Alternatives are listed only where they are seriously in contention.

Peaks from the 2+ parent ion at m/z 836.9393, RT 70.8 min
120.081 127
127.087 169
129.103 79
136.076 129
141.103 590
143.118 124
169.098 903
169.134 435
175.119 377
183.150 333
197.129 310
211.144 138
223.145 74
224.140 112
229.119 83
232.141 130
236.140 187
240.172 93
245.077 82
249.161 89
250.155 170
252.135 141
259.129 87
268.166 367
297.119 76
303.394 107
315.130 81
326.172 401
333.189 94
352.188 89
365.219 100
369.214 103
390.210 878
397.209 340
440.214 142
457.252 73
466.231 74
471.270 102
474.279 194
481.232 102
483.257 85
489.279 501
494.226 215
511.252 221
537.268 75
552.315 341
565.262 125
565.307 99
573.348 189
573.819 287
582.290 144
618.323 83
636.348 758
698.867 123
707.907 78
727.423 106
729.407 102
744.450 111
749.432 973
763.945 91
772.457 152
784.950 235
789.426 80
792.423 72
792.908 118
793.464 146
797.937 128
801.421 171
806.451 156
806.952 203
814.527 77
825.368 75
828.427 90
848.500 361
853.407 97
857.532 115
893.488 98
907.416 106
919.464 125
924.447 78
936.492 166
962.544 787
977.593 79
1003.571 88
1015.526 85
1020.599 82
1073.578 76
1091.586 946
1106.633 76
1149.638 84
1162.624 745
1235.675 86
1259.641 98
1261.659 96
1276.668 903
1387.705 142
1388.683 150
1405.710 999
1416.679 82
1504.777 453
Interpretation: APVENAENVLFVGTGR
Confidence: very high
Modifications: none; Molecular formula: C73H117N21O24; Precursor error: +3.6 ppm; Share of listed intensity explained: 69%; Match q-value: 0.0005; Order taken from the database: none
Marked peaks: 120.081 [immonium F] | 141.103 [a2] | 169.098 [b2] | 169.134 [internal PV-28] | 175.119 [y1] | 197.129 [internal PV] | 229.119 [internal VE] | 232.141 [y2] | 240.172 [a3] | 250.155 [b3-18] | 268.166 [b3] | 297.119 [internal ENA-18] | 315.130 [internal ENA] | 326.172 [internal PVE] | 333.189 [y3] | 369.214 [a4] | 390.210 [y4] | 397.209 [b4] | 440.214 [internal PVEN] | 471.270 [y5-18] | 483.257 [a5] | 489.279 [y5] | 494.226 [b5-17] | 511.252 [b5] | 565.262 [b6-17] | 582.290 [b6] | 636.348 [y6] | 749.432 [y7] | 792.908 [y15-17^2] | 801.421 [y15^2] | 825.368 [b8] | 828.427 [parent-17^2] | 848.500 [y8] | 907.416 [b9-17] | 924.447 [b9] | 962.544 [y9] | 1073.578 [y10-18] | 1091.586 [y10] | 1162.624 [y11] | 1259.641 [y12-17] | 1276.668 [y12] | 1387.705 [y13-18] | 1388.683 [y13-17] | 1405.710 [y13] | 1504.777 [y14]

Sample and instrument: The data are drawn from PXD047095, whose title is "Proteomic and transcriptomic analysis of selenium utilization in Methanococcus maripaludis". Species sampled: Methanococcus maripaludis. The study asks which genes and proteins of the methanogenic archaeon Methanococcus maripaludis respond to selenium supply. Five replicate cultures grown with selenite (culture 0) were serially passaged eight times in selenium-free medium (cultures 1 to 8), and the proteome and transcriptome of selenium-adequate and selenium-depleted cells were compared. Selenium sources and putative transporter mutants were further tested with a reporter strain. Recorded for this sample: strain: JJ (DSM 2067); genome: CP026606; material: cells; medium: McSe medium. Enzymatic digestion was performed using trypsin. Which instrument and fragmentation? Q Exactive and HCD.